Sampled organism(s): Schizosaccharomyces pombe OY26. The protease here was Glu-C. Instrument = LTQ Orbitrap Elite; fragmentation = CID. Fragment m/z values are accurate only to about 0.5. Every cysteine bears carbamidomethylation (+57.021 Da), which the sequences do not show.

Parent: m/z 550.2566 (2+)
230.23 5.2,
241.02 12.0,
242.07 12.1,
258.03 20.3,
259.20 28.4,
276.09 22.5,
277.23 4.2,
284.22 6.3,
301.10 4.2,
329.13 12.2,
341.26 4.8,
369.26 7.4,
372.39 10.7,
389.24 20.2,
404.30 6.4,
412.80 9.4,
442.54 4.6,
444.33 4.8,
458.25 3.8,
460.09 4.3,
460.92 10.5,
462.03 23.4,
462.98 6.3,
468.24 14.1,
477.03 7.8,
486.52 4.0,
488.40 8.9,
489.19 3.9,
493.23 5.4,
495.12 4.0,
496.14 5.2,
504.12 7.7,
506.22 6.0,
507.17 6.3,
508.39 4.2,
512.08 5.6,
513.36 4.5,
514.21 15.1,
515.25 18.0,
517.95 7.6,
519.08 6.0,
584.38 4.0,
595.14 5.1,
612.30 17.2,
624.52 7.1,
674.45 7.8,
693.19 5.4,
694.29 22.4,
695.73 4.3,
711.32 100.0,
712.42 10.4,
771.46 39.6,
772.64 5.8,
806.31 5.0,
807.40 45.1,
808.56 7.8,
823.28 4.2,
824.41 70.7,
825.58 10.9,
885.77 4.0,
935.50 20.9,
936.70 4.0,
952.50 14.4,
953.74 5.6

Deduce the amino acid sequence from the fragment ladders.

Given a precursor m/z of 550.2566 and a charge of 2+, the neutral mass equals 1098.499 Da.

The y-ion series, read from the C-terminus, with a start of 19.018 (water plus a proton):
y2 276.09: +257.07 = a gap (could be A + W, or C(+57.02) + P, or E + K/Q, or R + T, in either order)
y3 389.24: +113.15 = L/I
y4 488.40: +99.16 = V
y5 674.45: +186.05 = W
y6 771.46: +97.01 = P
Step from the final y ion to the whole peptide (MH+): 328.05 = a stretch of undetermined residues

b series (read from the N-terminus; start 1.007, a proton):
b ion 329.13: +328.12 = a stretch of undetermined residues
b ion 612.30: +283.17 = a gap (could be P + W, in either order)
b ion 711.32: +99.02 = V
b ion 824.41: +113.09 = L/I
b ion 952.50: +128.09 = K/Q
Subtract the last b ion from the whole peptide (MH+, less water): 129.00 = E

So far the sequence reads [328.12 Da]PWVL(K/Q)E, with masses in place of the unread parts. Read L as L or I.

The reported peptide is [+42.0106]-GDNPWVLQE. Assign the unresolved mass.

- [+42.0106]-GDN: calculated 328.102, observed 328.12
Calculated mass 1098.498 Da; observed 1098.499 Da.

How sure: near certain
What each peak is: y2 at 276.09 | y3 at 389.24 | y4 at 488.40 | y5 at 674.45 | y6 at 771.46 | b3 at 329.13 | b5 at 612.30 | b6 at 711.32 | b7 at 824.41 | b8 at 952.50 | y2-NH3 at 259.20 | b6-NH3 at 694.29 | b7-NH3 at 807.40 | b8-NH3 at 935.50 | a3 at 301.10 | b6+i at 712.42 | y6+i at 772.64 | b7-NH3+i at 808.56 | b7+i at 825.58